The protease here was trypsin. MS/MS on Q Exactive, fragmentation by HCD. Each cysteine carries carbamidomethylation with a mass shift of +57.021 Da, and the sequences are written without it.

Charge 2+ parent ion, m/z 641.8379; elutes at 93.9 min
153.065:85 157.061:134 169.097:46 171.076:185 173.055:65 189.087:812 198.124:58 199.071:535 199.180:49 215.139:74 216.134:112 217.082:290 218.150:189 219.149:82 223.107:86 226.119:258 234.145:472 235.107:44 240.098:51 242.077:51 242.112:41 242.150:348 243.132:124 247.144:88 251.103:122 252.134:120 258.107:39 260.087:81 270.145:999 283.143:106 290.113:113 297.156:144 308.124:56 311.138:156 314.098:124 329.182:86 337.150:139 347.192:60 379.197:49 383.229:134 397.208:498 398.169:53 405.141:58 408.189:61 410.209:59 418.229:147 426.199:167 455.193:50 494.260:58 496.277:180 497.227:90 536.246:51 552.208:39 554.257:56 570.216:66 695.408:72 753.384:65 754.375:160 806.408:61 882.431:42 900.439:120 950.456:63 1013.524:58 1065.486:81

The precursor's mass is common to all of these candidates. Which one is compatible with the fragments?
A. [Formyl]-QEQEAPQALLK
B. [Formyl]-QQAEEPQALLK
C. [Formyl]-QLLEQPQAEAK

Candidate C.

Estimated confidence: 90%
Fragment matches: 157.061 b1; 218.150 y2; 242.150 a2; 252.134 b2-H2O; 270.145 b2; 297.156 internal PQA; 329.182 y3-H2O; 347.192 y3; 383.229 b3; 418.229 y4; 426.199 internal PQAE; 494.260 b4-H2O; 753.384 y7-H2O; 754.375 y7-NH3; 882.431 y8-H2O; 900.439 y8; 1013.524 y9